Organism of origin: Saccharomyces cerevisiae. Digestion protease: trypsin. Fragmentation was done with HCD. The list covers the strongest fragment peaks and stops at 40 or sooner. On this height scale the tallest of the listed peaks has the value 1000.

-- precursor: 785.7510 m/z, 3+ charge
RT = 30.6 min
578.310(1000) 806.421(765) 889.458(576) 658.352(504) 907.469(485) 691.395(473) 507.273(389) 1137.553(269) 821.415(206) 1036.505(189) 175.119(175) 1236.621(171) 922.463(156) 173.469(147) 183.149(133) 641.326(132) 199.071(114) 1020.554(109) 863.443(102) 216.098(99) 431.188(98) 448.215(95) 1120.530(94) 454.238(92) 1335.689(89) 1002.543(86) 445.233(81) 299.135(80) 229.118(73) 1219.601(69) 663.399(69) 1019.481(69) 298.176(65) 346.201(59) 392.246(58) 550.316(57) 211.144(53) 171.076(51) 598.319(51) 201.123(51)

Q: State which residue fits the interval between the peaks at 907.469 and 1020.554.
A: Gap 113.085: leucine or isoleucine (L/I), residue mass 113.084.

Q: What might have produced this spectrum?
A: [iTRAQ8plex]-SDAIDTIVVTNTYPISGER
Est. probability: 0.99

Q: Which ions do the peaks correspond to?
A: 175.119 [y1] | 183.149 [internal PI-28] | 201.123 [internal VT] | 211.144 [internal PI] | 216.098 [y4-17^2] | 229.118 [internal ID] | 298.176 [internal PIS] | 392.246 [b1] | 431.188 [y4-17] | 448.215 [y4] | 507.273 [b2] | 550.316 [a3] | 578.310 [b3] | 641.326 [y6-17] | 658.352 [y6] | 663.399 [a4] | 691.395 [b4] | 806.421 [b5] | 821.415 [y7] | 907.469 [b6] | 922.463 [y8] | 1002.543 [b7-18] | 1019.481 [y9-17] | 1020.554 [b7] | 1036.505 [y9] | 1120.530 [y10-17] | 1137.553 [y10] | 1219.601 [y11-17] | 1236.621 [y11] | 1335.689 [y12]

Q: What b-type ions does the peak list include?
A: b1, b2, b3, b4, b5, b6 and b7.